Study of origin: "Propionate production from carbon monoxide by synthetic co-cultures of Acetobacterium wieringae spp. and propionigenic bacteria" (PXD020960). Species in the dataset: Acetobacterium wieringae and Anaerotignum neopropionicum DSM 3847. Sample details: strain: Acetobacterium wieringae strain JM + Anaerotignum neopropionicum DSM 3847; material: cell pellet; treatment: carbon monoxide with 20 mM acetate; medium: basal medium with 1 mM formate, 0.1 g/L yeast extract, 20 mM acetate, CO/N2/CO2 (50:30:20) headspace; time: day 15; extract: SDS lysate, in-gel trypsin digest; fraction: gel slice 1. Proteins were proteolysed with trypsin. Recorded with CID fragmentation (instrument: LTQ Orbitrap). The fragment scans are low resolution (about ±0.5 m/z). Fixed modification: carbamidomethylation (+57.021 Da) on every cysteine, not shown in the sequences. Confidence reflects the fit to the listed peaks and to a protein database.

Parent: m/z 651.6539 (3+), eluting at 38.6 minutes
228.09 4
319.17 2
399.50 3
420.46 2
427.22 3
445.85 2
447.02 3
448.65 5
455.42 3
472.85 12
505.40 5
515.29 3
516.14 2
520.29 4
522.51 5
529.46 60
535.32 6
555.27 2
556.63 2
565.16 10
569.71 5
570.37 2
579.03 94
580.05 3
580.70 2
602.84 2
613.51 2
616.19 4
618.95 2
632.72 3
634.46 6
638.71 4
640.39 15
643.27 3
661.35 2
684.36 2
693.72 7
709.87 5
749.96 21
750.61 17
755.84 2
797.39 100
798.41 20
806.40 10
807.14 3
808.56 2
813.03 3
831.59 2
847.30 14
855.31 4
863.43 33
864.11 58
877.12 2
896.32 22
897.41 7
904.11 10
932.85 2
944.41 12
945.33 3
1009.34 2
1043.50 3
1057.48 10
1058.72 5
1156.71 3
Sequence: LFERDPGELVFDDCLK
Estimated confidence: very high
PTMs: only the fixed ones
Monoisotopic mass: 1951.9350 Da
Precursor error: +2.5 ppm
Explained intensity: 59%
Cleavages seen: 7 of 15
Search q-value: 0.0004
Protein's organism: Anaerotignum neopropionicum
Fragment matches: 472.85 b8(2+) | 505.40 y8(2+) | 529.46 b9(2+) | 535.32 y4 | 565.16 y14(3+) | 579.03 b10(2+) | 661.35 b5 | 709.87 b12(2+) | 797.39 y6 | 798.41 y6 13C | 847.30 b14(2+) or y14(2+) | 896.32 y7 | 897.41 y7 13C | 904.11 b15(2+) | 944.41 b8 | 945.33 b8 13C | 1009.34 y8 | 1057.48 b9 | 1156.71 b10